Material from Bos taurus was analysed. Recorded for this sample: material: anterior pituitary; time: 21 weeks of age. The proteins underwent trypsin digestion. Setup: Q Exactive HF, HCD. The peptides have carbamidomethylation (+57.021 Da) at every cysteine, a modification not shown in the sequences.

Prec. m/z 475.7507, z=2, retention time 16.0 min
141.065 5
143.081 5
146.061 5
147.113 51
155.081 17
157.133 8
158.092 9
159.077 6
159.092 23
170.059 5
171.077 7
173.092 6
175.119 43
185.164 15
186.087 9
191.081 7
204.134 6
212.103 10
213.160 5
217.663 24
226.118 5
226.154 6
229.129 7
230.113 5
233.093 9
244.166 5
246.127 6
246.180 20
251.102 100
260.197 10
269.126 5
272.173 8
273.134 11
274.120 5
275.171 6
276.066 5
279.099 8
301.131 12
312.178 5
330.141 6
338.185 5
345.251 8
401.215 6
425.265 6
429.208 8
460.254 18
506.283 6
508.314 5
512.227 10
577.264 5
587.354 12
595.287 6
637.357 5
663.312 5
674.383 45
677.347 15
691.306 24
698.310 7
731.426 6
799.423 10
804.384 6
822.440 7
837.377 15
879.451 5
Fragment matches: y(1) at 147.11; y(2) at 246.18; y(3) at 345.25; y(4) at 508.31; y(5) at 637.36; y(7) at 822.44; y(8) at 879.45; b(3) at 186.09; b(8) at 804.38; a(3) at 158.09
Plausible peptides:
  AGGQEYVVK: firm, 99%
Formula: C42H67N11O14 | Precursor mass error: -0.1 ppm | Explained intensity: 16% | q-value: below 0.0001 | Protein match: Periplakin (PPL, F1N2K8) | Location: 1099-1107 | Organism: Bos taurus | Observed mass: 949.487 Da | Order not fixed by the main ion series: none